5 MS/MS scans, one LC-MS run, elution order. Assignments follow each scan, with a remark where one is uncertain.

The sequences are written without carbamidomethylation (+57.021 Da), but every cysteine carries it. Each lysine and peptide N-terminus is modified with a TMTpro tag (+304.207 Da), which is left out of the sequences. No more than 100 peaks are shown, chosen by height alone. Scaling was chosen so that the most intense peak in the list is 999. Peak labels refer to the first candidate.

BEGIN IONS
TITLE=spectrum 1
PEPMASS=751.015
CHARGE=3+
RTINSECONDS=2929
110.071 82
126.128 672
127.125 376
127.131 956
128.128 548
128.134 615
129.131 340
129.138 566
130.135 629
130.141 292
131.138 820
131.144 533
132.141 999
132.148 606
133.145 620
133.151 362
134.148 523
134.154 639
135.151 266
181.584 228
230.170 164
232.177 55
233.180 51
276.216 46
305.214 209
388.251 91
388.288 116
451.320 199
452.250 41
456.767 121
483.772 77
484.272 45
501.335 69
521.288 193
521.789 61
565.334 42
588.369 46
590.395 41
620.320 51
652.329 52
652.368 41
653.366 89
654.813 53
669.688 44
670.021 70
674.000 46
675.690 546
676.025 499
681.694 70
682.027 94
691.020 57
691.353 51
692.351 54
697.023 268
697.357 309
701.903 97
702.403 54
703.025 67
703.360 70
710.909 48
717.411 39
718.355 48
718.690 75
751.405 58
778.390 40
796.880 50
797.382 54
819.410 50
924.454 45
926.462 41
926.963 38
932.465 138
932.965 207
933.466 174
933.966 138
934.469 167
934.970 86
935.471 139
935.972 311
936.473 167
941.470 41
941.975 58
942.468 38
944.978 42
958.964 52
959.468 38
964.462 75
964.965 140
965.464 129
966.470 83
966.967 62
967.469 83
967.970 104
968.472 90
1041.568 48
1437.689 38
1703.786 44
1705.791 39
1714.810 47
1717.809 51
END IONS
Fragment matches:
- y1, 451.320
- y5 2+, 456.767
- y6, 1041.568
- y6 2+, 521.288
- b1, 452.250
- b2, 565.334
- b3, 652.368
- y2-NH3, 590.395
- b2-CH4SO, 501.335
- b3-CH4SO, 588.369
- b4-CH4SO, 717.411
- prec-H3PO4 3+, 718.355
- cleaved tag, 305.214
- reporter ion, 126.128
- reporter ion, 127.125
- reporter ion, 127.131
- reporter ion, 128.128
- reporter ion, 128.134
- reporter ion, 129.131
- reporter ion, 129.138
- reporter ion, 130.135
- reporter ion, 130.141
- reporter ion, 131.138
- reporter ion, 131.144
- reporter ion, 132.141
- reporter ion, 132.148
- reporter ion, 133.145
- reporter ion, 133.151
- reporter ion, 134.148
- reporter ion, 134.154
- reporter ion, 135.151
- y6 2+ isotope, 521.789
- prec-H3PO4 3+ isotope, 718.690
Putative IDs:
#1 M(+15.99)LSES(+79.97)M(+15.99)DESSMRK	fairly confident
#2 M(+15.99)LS(+79.97)ESM(+15.99)DESSMRK	doubtful
Mods: oxidation on M1, phosphorylation on S5 and oxidation on M6; Calculated monoisotopic mass: 2250.0229 Da; Intensity explained: 63%; Protein: PHAX domain-containing protein, putative (PF3D7_1021900, Q8IJI4); Order taken from the database: E4-D7, S9-R12

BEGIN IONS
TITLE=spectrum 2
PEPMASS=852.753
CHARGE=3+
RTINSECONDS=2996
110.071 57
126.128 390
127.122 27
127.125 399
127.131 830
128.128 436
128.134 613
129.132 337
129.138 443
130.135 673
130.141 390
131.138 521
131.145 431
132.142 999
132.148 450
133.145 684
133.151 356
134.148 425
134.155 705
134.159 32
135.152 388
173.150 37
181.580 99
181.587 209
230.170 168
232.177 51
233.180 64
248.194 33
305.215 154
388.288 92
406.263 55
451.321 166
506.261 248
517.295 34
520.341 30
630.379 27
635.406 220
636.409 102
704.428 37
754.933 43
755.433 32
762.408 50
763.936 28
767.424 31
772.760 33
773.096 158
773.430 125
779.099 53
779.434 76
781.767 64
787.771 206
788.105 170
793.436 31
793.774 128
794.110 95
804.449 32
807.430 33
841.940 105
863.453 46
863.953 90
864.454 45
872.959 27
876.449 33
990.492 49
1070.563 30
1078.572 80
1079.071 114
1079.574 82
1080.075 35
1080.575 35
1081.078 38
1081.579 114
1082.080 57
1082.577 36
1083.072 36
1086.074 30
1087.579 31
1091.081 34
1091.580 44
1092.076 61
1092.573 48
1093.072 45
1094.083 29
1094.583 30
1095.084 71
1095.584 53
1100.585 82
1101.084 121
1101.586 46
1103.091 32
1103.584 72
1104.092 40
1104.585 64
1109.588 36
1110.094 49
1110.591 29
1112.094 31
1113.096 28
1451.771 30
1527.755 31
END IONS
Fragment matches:
- y1, 451.321
- y3, 635.406
- b1, 406.263
- b4, 762.408
- b5, 876.449
- b6, 990.492
- b7, 1103.584
- y2-H2O, 520.341
- y4-H3PO4, 704.428
- y6-H2O 2+, 506.261
- cleaved tag, 305.215
- reporter ion, 126.128
- reporter ion, 127.122
- reporter ion, 127.125
- reporter ion, 127.131
- reporter ion, 128.128
- reporter ion, 128.134
- reporter ion, 129.132
- reporter ion, 129.138
- reporter ion, 130.135
- reporter ion, 130.141
- reporter ion, 131.138
- reporter ion, 131.145
- reporter ion, 132.142
- reporter ion, 132.148
- reporter ion, 133.145
- reporter ion, 133.151
- reporter ion, 134.148
- reporter ion, 134.155
- reporter ion, 134.159
- reporter ion, 135.152
- y3 isotope, 636.409
- b7 isotope, 1104.585
Putative IDs:
#1 TNQNNNITS(+79.97)RNIS(+79.97)PSK	fairly confident
#2 TNQNNNIT(+79.97)SRNIS(+79.97)PSK	doubtful
Mods: phosphorylation on S9 and phosphorylation on S13; Calculated monoisotopic mass: 2555.2391 Da; Intensity explained: 72%; Protein: Sortilin (PF3D7_1451800, Q8IKV8); Order taken from the database: N2-N4, T8-S13, P14-S15

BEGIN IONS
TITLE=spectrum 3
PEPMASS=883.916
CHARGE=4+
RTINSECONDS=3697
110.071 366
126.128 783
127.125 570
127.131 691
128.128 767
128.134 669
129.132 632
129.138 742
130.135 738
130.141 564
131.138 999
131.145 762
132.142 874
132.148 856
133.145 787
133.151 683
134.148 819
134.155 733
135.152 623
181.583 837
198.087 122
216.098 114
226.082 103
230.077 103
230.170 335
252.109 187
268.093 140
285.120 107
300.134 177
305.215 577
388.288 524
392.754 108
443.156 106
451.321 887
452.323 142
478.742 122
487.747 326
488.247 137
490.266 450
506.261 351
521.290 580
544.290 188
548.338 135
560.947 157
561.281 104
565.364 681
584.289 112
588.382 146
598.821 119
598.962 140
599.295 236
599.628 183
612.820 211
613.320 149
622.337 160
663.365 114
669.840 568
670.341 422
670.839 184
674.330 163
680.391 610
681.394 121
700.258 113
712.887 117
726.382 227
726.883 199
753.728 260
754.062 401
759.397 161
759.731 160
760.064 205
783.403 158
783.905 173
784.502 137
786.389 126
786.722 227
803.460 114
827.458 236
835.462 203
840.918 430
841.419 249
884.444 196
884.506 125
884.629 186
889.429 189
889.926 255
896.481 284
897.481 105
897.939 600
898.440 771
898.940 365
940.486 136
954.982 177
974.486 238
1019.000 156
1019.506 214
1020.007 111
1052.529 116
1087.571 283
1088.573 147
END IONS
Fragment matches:
- y1, 451.321
- y2, 565.364
- b2, 521.290
- b3, 622.337
- b4, 759.397
- b6, 974.486
- b6 2+, 487.747
- b7, 1087.571
- b7 2+, 544.290
- b8 2+, 612.820
- b9 2+, 669.840
- b10 2+, 726.382
- b11 2+, 783.403
- b12 2+, 840.918
- b12 3+, 560.947
- b13 2+, 897.939
- b13 3+, 598.962
- b15 2+, 1019.000
- y2-NH3, 548.338
- b6-H2O 2+, 478.742
- b13-NH3 2+, 889.429
- Imm-H, 110.071
- cleaved tag, 305.215
- reporter ion, 126.128
- reporter ion, 127.125
- reporter ion, 127.131
- reporter ion, 128.128
- reporter ion, 128.134
- reporter ion, 129.132
- reporter ion, 129.138
- reporter ion, 130.135
- reporter ion, 130.141
- reporter ion, 131.138
- reporter ion, 131.145
- reporter ion, 132.142
- reporter ion, 132.148
- reporter ion, 133.145
- reporter ion, 133.151
- reporter ion, 134.148
- reporter ion, 134.155
- reporter ion, 135.152
- y1 isotope, 452.323
- b6 2+ isotope, 488.247
- b12 3+ isotope, 561.281
- b13 3+ isotope, 599.295
- b13 3+ 2nd isotope, 599.628
- b8 2+ isotope, 613.320
- b9 2+ isotope, 670.341
- b9 2+ 2nd isotope, 670.839
- b10 2+ isotope, 726.883
- b11 2+ isotope, 783.905
- b12 2+ isotope, 841.419
- b13-NH3 2+ isotope, 889.926
- b13 2+ isotope, 898.440
- b13 2+ 2nd isotope, 898.940
- b15 2+ isotope, 1019.506
- b15 2+ 2nd isotope, 1020.007
- b7 isotope, 1088.573
Putative IDs:
#1 TDTHTNIHNINDNIENSSSQS(+79.97)FNNK	doubtful
#2 TDTHTNIHNINDNIENSS(+79.97)SQSFNNK	doubtful
#3 TDTHTNIHNINDNIENS(+79.97)SSQSFNNK	doubtful
#4 TDTHTNIHNINDNIENSSS(+79.97)QSFNNK	doubtful
Protein: Protein CAF40, putative (PF3D7_0507600, Q8I427)

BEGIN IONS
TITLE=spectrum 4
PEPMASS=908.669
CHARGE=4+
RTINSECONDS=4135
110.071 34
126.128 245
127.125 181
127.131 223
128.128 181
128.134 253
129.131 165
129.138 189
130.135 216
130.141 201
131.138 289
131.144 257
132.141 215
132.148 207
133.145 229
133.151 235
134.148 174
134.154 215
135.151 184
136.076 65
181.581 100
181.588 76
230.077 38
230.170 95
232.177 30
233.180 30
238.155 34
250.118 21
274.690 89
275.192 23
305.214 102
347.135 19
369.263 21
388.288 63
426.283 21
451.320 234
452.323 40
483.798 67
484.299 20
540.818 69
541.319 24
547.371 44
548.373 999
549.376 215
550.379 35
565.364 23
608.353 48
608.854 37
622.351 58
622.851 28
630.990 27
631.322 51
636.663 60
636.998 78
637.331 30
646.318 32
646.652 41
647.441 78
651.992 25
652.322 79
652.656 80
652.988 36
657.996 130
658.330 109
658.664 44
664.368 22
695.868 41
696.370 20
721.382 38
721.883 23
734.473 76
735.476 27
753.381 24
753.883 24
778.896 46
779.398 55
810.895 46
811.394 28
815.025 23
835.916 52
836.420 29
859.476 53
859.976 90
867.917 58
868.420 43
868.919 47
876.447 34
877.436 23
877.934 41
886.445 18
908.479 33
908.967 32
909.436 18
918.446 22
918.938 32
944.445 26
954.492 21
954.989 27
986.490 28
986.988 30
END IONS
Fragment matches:
- y1, 451.320
- y2, 548.373
- y2 2+, 274.690
- y3, 647.441
- y4, 734.473
- b1 2+, 369.263
- b2 2+, 426.283
- b3 2+, 483.798
- b4 2+, 540.818
- b5 2+, 622.351
- b6 2+, 695.868
- b7 2+, 753.381
- b8 2+, 810.895
- b9 2+, 867.917
- int. ND, 230.077
- Imm-Y, 136.076
- cleaved tag, 305.214
- reporter ion, 126.128
- reporter ion, 127.125
- reporter ion, 127.131
- reporter ion, 128.128
- reporter ion, 128.134
- reporter ion, 129.131
- reporter ion, 129.138
- reporter ion, 130.135
- reporter ion, 130.141
- reporter ion, 131.138
- reporter ion, 131.144
- reporter ion, 132.141
- reporter ion, 132.148
- reporter ion, 133.145
- reporter ion, 133.151
- reporter ion, 134.148
- reporter ion, 134.154
- reporter ion, 135.151
- y2 2+ isotope, 275.192
- y1 isotope, 452.323
- b3 2+ isotope, 484.299
- b4 2+ isotope, 541.319
- y2 isotope, 549.376
- y2 2nd isotope, 550.379
- b5 2+ isotope, 622.851
- b6 2+ isotope, 696.370
- y4 isotope, 735.476
- b7 2+ isotope, 753.883
- b8 2+ isotope, 811.394
- b9 2+ isotope, 868.420
- b9 2+ 2nd isotope, 868.919
Putative IDs:
#1 KNDNYM(+15.99)DDNM(+15.99)SIDDNDNY(+79.97)SVPK	leaning
#2 KNDNYM(+15.99)DDNM(+15.99)S(+79.97)IDDNDNYSVPK	doubtful
Protein: RNA-binding protein, putative (PF3D7_0605100, C6KSP9)

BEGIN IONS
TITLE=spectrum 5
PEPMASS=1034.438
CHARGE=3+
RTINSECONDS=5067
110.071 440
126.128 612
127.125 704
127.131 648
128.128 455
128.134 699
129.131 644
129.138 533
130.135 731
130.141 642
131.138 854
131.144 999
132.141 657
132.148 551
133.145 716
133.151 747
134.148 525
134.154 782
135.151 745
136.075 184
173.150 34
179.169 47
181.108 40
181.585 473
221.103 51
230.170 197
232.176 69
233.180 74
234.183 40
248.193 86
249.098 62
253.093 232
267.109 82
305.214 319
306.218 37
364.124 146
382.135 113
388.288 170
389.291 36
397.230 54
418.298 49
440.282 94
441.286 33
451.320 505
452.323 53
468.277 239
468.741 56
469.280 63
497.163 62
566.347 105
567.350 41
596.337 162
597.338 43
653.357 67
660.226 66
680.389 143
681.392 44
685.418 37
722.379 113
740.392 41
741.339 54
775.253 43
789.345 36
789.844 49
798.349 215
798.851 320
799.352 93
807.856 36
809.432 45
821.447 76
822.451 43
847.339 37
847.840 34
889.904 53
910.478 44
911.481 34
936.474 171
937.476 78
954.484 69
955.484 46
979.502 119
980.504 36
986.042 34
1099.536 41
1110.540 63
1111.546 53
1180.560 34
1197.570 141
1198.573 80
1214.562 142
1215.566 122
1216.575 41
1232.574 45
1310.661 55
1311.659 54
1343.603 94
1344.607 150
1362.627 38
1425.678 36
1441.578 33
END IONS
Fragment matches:
- y1, 451.320
- y2, 566.347
- y3, 680.389
- y4, 809.432
- y5, 910.478
- b1, 468.277
- b2, 596.337
- b3, 653.357
- b9, 1441.578
- b11 2+, 847.339
- y6-H3PO4, 979.502
- y7-H3PO4, 1110.540
- y8-H3PO4, 1197.570
- y9-H3PO4, 1310.661
- y10-H3PO4, 1425.678
- b4-H3PO4, 722.379
- b5-H3PO4, 821.447
- b6-H3PO4, 936.474
- b7-H3PO4, 1099.536
- b8-H3PO4, 1214.562
- b9-H3PO4, 1343.603
- b11-H3PO4 2+, 798.349
- a1, 440.282
- int. EH-H2O, 249.098
- int. HD, 253.093
- int. EH, 267.109
- int. DEH-H2O, 364.124
- int. DEH, 382.135
- int. DEHD, 497.163
- Imm-H, 110.071
- Imm-Y, 136.075
- cleaved tag, 305.214
- reporter ion, 126.128
- reporter ion, 127.125
- reporter ion, 127.131
- reporter ion, 128.128
- reporter ion, 128.134
- reporter ion, 129.131
- reporter ion, 129.138
- reporter ion, 130.135
- reporter ion, 130.141
- reporter ion, 131.138
- reporter ion, 131.144
- reporter ion, 132.141
- reporter ion, 132.148
- reporter ion, 133.145
- reporter ion, 133.151
- reporter ion, 134.148
- reporter ion, 134.154
- reporter ion, 135.151
- cleaved tag isotope, 306.218
- a1 isotope, 441.286
- y1 isotope, 452.323
- b1 isotope, 469.280
- y2 isotope, 567.350
- b2 isotope, 597.338
- y3 isotope, 681.392
- b11-H3PO4 2+ isotope, 798.851
- b11-H3PO4 2+ 2nd isotope, 799.352
- b5-H3PO4 isotope, 822.451
- b11 2+ isotope, 847.840
- y5 isotope, 911.481
- b6-H3PO4 isotope, 937.476
- y6-H3PO4 isotope, 980.504
- y7-H3PO4 isotope, 1111.546
- y8-H3PO4 isotope, 1198.573
- b8-H3PO4 isotope, 1215.566
- b8-H3PO4 2nd isotope, 1216.575
- y9-H3PO4 isotope, 1311.659
- b9-H3PO4 isotope, 1344.607
Putative IDs:
#1 YQGS(+79.97)VDYDEHDISMS(+79.97)TENDK	fairly confident
#2 YQGS(+79.97)VDYDEHDISMST(+79.97)ENDK	doubtful
Mods: phosphorylation on S4 and phosphorylation on S15; Calculated monoisotopic mass: 3100.2907 Da; Intensity explained: 89%; Protein: Protein DOP1 homolog PFC0245c (PFC0245c, O97239); Order taken from the database: S4-E9, H10-D11, I12-S15

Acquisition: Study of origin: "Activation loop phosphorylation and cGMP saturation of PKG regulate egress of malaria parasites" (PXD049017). Sample source (organism): Plasmodium falciparum 3D7. Conditions of this sample: strain: 3D7; material: schizonts; treatment: compound 2 for 2 h then washout for 15 min; extract: phosphopeptides (SMOAC TiO2 and Fe-NTA), high pH reversed-phase fraction; tmt mix: PKG-GFP control, pkg T695A and pkg T695E lines (rapamycin treated), 3 biological x 2 technical replicates; fraction: 4. The sample was digested using trypsin. Acquisition details: instrument Orbitrap Eclipse, fragmentation HCD.